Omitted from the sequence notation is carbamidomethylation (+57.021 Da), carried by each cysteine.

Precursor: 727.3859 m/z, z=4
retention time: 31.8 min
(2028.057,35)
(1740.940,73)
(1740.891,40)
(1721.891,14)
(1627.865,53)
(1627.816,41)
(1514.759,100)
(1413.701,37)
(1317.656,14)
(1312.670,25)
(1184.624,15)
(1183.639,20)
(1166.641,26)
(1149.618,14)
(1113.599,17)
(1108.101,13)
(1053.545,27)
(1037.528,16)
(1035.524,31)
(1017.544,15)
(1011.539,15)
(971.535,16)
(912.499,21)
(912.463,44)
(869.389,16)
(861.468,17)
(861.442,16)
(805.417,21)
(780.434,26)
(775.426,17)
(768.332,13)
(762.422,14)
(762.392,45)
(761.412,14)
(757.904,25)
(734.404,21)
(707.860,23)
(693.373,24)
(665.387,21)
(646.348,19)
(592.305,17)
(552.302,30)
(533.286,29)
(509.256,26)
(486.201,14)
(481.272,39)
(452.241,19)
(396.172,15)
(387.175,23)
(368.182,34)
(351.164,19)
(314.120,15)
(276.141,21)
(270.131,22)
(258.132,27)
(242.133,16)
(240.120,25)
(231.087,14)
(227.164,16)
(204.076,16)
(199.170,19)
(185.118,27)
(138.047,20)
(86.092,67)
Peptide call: IALQN[-17.0265]AVSVSSLLLTTEATVHEIKEEK (uncertain); or IALQ[-17.0265]NAVSVSSLLLTTEATVHEIKEEK (outside chance)
Observed mass: 2905.514 Da
Fragment ions (top candidate): 1514.759 = y(13), 1740.940 = y(15), 1627.865 = y(14), 912.463 = y(7), 1413.701 = y(12), 2028.057 = y(18), 1035.524 = b(11)-H2O, 533.286 = y(4), 1053.545 = b(11), 780.434 = b(8), 1166.641 = b(12), 1312.670 = y(11), 805.417 = y(14)-H2O++, 1183.639 = y(10), 861.468 = b(9)-H2O, 775.426 = y(6), 592.305 = y(10)++, 1011.539 = y(8), 762.422 = b(8)-H2O, 1149.618 = b(12)-NH3

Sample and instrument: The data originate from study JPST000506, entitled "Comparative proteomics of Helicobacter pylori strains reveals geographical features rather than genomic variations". The proteins were cleaved with trypsin.